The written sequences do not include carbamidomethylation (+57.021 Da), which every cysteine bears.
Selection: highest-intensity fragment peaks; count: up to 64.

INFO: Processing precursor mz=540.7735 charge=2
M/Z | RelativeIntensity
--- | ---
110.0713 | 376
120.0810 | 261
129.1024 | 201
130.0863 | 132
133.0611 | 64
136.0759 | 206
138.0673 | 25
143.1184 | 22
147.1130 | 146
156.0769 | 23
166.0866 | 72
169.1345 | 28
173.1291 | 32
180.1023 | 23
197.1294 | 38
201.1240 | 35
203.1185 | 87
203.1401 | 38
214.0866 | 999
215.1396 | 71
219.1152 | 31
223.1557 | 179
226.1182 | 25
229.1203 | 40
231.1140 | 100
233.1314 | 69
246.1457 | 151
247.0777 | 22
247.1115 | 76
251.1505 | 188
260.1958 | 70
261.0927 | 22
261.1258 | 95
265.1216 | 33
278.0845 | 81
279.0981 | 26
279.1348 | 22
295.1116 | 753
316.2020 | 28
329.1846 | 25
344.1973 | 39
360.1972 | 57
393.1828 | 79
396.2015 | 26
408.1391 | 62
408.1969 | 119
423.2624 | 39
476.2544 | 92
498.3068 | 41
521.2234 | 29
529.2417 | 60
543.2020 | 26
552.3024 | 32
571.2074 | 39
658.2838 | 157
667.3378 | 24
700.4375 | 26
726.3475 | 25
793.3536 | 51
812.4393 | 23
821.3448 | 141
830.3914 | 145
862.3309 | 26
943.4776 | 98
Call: HLYDEYLK
Chance of being right: 99%
PTMs: none; Chemical formula: C51H73N11O15; Bonds covered: 7 of 7; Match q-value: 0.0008; From protein: ATP-binding cassette sub-family D member 3 (abcd3a, A0A8M9PXC6); Species: Danio rerio
Fragment annotation: y(1) at 147.11, y(2) at 260.20, y(3) at 423.26, y(4) at 552.30, y(5) at 667.34, y(6) at 830.39, y(7) at 943.48, b(2) at 251.15, b(4) at 529.24, b(4)++ at 265.12, b(5) at 658.28, b(6) at 821.34, y(1)-H2O at 129.10, y(1)-NH3 at 130.09, b(3)-H2O at 396.20, a(2) at 223.16, a(6) at 793.35, int. YDE at 408.14, int. LYDE at 521.22, int. YDEY at 571.21, imm. H at 110.07, imm. Y at 136.08

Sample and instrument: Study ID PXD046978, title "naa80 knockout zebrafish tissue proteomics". Organism(s): Danio rerio. Conditions of this sample: material: gut; genotype: wild type. Protease used: trypsin. Peptides were fragmented with HCD and the spectra were recorded on Orbitrap Exploris 480.